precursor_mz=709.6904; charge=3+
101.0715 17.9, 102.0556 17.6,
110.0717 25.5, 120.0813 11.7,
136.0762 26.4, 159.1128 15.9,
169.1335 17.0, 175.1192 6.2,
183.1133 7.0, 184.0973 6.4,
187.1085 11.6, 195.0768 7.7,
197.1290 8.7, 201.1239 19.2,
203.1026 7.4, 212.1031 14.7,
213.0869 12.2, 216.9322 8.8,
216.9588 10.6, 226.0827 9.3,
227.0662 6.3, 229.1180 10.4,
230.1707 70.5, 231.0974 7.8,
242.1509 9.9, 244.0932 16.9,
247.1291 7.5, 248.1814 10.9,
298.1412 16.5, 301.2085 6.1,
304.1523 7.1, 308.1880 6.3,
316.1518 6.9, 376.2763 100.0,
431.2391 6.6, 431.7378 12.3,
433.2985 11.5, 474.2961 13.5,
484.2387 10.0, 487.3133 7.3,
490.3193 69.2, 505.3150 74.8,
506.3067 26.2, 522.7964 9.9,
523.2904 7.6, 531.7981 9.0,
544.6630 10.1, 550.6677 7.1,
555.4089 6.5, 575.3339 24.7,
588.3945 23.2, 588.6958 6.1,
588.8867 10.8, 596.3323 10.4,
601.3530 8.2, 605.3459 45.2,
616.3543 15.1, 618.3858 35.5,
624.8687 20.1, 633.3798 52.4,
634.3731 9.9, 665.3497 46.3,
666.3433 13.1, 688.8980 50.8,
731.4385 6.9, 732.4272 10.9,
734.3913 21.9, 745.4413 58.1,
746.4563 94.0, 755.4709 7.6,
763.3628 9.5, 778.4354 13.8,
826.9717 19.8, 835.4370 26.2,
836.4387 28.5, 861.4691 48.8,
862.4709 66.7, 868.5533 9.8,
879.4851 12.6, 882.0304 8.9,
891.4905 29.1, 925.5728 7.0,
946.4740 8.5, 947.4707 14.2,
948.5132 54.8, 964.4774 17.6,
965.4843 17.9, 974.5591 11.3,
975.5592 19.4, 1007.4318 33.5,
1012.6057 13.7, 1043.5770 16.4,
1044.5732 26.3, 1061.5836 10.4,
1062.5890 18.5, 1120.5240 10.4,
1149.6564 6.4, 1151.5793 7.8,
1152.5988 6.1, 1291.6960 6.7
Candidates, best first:
1. (tmt)-MLC(cam)EEDLQTLC(cam)EK(tmt) (prob. 99%)
Mods: a TMT 6/10/11-plex tag on the N-terminus, carbamidomethylation on C3, carbamidomethylation on C11 and a TMT 6/10/11-plex tag on K13; Calculated mass: 2126.0463 Da; Precursor mass error: +1.4 ppm; Intensity explained: 24%; Bonds covered: 9 of 12; Protein's organism: Rattus norvegicus; Neutral mass: 2126.049 Da
Fragment annotation:
376.2763 → y1
505.3150 → y2
230.1707 → intact tag
861.4691 → y5-H2O
665.3497 → y3
1007.4318 → b6
101.0715 → Imm-Q
102.0556 → Imm-E
778.4354 → y4
474.2961 → b2
879.4851 → y5
1120.5240 → b7
763.3628 → b4
487.3133 → y2-H2O
431.2391 → y5-H2O 2+

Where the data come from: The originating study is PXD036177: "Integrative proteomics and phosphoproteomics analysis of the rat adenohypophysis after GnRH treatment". This sample is of Rattus norvegicus origin. Sample conditions: material: adenohypophysis; multiplexed conditions: negative control and GnRH (gonadorelin) treated. The digestion used trypsin. Spectra were acquired by HCD fragmentation; the instrument was Q Exactive HF.